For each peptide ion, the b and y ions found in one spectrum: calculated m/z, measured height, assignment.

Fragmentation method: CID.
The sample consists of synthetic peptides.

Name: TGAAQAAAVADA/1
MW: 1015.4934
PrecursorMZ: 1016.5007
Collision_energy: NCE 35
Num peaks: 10
429.209 3 b5
500.246 6 b6
517.262 2 y6
571.283 12 b7
588.299 3 y7
642.321 25 b8
716.357 4 y8
741.389 100 b9
812.426 65 b10
927.453 78 b11

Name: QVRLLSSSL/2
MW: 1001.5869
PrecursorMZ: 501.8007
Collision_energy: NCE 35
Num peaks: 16
219.134 82 y2
228.134 9 b2
306.166 18 y3
349.221 2 b6²⁺
384.235 24 b3
388.237 4 y7²⁺
393.198 45 y4
436.253 100 b8²⁺
506.282 6 y5
610.404 55 b5
619.366 8 y6
697.436 32 b6
775.467 34 y7
784.468 73 b7
871.500 22 b8
874.536 2 y8

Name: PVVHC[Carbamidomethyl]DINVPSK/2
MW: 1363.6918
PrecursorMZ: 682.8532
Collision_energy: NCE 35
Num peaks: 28
197.128 6 b2
234.145 5 y2
296.197 6 b3
329.200 3 y6²⁺
331.198 50 y3
354.660 3 b6²⁺
430.266 11 y4
433.256 9 b4
466.729 3 y8²⁺
468.224 5 b8²⁺
517.758 6 b9²⁺
535.258 38 y9²⁺
544.309 12 y5
566.284 3 b10²⁺
584.793 42 y10²⁺
593.286 8 b5
609.800 5 b11²⁺
634.327 18 y11²⁺
657.393 18 y6
708.313 12 b6
772.420 14 y7
821.397 9 b7
932.451 41 y8
935.440 14 b8
1034.509 100 b9
1069.510 36 y9
1168.578 14 y10
1218.594 5 b11